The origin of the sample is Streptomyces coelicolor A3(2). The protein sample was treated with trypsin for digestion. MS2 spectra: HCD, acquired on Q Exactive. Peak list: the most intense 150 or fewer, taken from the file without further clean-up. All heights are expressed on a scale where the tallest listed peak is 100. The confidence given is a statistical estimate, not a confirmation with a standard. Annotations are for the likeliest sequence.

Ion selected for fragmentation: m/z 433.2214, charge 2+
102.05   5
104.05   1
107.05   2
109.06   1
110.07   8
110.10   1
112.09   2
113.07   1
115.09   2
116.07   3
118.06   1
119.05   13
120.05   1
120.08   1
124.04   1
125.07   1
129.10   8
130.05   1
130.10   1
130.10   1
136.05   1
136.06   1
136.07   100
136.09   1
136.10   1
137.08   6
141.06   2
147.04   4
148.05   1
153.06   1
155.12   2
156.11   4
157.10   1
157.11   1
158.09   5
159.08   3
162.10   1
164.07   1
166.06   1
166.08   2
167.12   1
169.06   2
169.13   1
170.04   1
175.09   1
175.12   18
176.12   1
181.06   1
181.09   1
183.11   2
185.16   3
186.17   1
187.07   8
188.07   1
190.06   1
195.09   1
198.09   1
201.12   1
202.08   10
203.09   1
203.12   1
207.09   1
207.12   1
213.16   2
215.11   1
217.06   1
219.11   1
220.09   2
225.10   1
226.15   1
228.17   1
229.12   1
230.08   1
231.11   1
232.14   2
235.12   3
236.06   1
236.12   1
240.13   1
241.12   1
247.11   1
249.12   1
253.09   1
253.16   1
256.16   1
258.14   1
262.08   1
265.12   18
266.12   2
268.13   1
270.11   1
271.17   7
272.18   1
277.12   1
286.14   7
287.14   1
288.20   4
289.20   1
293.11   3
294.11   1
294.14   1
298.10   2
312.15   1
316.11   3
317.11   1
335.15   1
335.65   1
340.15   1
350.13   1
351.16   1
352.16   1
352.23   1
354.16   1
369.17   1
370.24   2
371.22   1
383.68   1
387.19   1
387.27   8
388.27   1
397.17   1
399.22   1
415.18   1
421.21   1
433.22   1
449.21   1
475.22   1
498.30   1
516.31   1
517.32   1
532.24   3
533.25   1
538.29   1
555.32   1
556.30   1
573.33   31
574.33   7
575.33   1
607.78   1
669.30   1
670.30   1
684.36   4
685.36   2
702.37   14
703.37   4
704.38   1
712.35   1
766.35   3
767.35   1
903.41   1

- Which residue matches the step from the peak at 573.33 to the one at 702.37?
  The peaks are 129.04 apart, matching glutamate (E) with residue mass 129.04.

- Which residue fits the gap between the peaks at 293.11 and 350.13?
  Gap of 57.02 observed, consistent with residue mass 57.02 for glycine (G).

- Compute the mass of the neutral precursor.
  The calculation (m/z − 1.00728) × 2 returns 864.428 Da.

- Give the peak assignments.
  175.12 -> y1 +R, 288.20 -> y2 +I, 387.27 -> y3 +V, 516.31 -> y4 +E, 573.33 -> y5 +G, 702.37 -> y6 +E, 293.11 -> b2 +YE, 350.13 -> b3 +G, 157.11 -> y1-H2O, 158.09 -> y1-NH3, 271.17 -> y2-NH3, 370.24 -> y3-NH3, 498.30 -> y4-H2O, 555.32 -> y5-H2O, 556.30 -> y5-NH3, 684.36 -> y6-H2O, 265.12 -> a2, 159.08 -> int EG-CO, 169.06 -> int EG-H2O, 185.16 -> int VI-CO, 187.07 -> int EG, 201.12 -> int EV-CO, 213.16 -> int VI, 229.12 -> int EV, 268.13 -> int GEV-H2O, 286.14 -> int GEV, 298.10 -> int EGE-H2O, 316.11 -> int EGE, 399.22 -> int GEVI, 415.18 -> int EGEV, 102.05 -> E immonium, 112.09 -> R-NH3 immonium, 136.07 -> Y immonium, 137.08 -> Y immonium M+1, 176.12 -> y1 M+1, 186.17 -> int VI-CO M+1, 188.07 -> int EG M+1, 266.12 -> a2 M+1, 272.18 -> y2-NH3 M+1, 287.14 -> int GEV M+1, 289.20 -> y2 M+1, 294.11 -> b2 M+1, 317.11 -> int EGE M+1, 388.27 -> y3 M+1, 517.32 -> y4 M+1, 574.33 -> y5 M+1, 575.33 -> y5 M+2, 685.36 -> y6-H2O M+1, 703.37 -> y6 M+1, 704.38 -> y6 M+2

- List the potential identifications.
  YEGEVIR, confident

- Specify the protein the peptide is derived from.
  Large ribosomal subunit protein uL6 (rplF, P46786), residues 165 to 171.

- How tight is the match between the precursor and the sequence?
  The calculated m/z is 433.2243, so the error is -6.8 ppm.

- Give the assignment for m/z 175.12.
  It is y1 at m/z 175.12: the last residue (R), charge 1+.

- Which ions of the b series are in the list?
  b2 and b3.